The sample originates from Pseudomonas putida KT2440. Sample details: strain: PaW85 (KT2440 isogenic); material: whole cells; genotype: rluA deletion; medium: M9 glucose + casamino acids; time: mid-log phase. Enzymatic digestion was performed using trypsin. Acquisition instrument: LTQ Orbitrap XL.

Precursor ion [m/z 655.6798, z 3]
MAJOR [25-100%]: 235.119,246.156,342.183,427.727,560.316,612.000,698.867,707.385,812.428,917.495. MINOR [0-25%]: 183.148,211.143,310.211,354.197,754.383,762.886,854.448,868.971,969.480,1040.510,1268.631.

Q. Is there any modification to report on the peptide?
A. None to report.

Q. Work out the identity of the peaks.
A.
mz,ion
246.156,y2 +AR
560.316,y5 +GKE
707.385,y6 +F
354.197,y6²⁺
854.448,y7 +F
427.727,y7²⁺
969.480,y8 +D
1040.510,y9 +A
1268.631,y11 +EV
698.867,y12²⁺ +K
762.886,y13²⁺ +Q
812.428,y14²⁺ +V
868.971,y15²⁺ +L
917.495,y16²⁺ +P
612.000,y16³⁺
342.183,b3 +MPL
754.383,y13-NH3²⁺
183.148,int. PL-CO
211.143,int. PL
310.211,int. PLV

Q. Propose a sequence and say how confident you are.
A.
1) MPLVQKEVADFFGKEAR [high, 99%]